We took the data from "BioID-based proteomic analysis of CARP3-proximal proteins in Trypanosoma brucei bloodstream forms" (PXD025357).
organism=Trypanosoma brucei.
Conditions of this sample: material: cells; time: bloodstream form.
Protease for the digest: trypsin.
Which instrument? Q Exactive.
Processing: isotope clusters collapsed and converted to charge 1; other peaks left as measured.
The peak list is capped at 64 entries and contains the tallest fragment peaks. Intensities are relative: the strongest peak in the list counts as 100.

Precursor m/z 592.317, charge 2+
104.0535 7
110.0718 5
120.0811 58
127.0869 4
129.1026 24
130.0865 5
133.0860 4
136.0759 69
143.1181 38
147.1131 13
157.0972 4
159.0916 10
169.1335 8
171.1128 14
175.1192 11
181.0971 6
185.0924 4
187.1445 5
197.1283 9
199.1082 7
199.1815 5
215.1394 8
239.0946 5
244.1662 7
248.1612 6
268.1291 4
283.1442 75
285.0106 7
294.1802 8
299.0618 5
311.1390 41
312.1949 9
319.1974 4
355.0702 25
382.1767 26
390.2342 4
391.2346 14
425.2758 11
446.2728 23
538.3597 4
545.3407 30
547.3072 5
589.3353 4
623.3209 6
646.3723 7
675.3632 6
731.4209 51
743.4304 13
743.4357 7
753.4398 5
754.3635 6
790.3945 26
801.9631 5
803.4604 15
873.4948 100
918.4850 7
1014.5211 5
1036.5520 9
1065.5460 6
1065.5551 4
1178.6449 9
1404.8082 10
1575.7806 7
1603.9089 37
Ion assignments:
* 175.1192 = y1 +R
* 446.2728 = y4 +SAL
* 545.3407 = y5 +V
* 731.4209 = y6 +W
* 873.4948 = y8 +AA
* 1036.5520 = y9 +Y
* 311.1390 = b2 +FY
* 382.1767 = b3 +A
* 283.1442 = a2
* 120.0811 = immonium F
* 136.0759 = immonium Y
* 159.0916 = immonium W
Best candidate: FYAAWVSALR (99%)
PTMs: none
Chemical formula: C58H82N14O13
Calculated mass: 1182.6186 Da
Bonds covered: 7 of 9
From protein: Translation initiation factor, putative (Tb05.26K5.1010, Q57ZT3)
Location: 541-550
Organism: Trypanosoma brucei
Observed mass: 1182.619 Da